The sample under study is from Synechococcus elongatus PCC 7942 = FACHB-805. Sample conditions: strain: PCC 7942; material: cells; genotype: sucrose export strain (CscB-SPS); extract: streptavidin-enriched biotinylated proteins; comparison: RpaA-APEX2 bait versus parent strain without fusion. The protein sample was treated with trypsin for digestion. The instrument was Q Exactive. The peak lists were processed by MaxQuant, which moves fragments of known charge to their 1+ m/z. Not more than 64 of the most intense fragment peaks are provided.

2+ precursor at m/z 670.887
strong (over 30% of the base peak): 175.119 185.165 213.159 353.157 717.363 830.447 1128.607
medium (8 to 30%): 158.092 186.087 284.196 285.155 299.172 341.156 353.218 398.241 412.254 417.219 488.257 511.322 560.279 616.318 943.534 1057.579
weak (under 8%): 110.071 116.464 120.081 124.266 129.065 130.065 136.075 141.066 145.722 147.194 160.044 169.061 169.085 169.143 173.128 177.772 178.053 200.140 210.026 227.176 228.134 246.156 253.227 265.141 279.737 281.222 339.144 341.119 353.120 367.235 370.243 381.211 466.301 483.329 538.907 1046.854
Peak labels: 175.119 (y1 +R); 417.219 (y4 +GAN); 488.257 (y5 +A); 616.318 (y6 +Q); 717.363 (y7 +T); 830.447 (y8 +I); 943.534 (y9 +L); 1057.579 (y10 +N); 1128.607 (y11 +A); 213.159 (b2 +LV); 284.196 (b3 +A); 398.241 (b4 +N); 511.322 (b5 +L); 158.092 (y1-NH3); 381.211 (b4-NH3); 185.165 (a2); 370.243 (a4); 483.329 (a5); 129.065 (internal AG); 186.087 (internal AN); 200.140 (internal NL-CO); 227.176 (internal LI); 228.134 (internal NL); 285.155 (internal VAN); 299.172 (internal ANL); 412.254 (internal ANLI)
Likeliest peptide: LVANLITQAGANR [confident, 99%]
Mods: none
Molecular formula: C57H101N19O18
Explained intensity: 72%
Bonds covered: 9 of 12
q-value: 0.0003
Order not shown by the fragments: L1-V2, G10-N12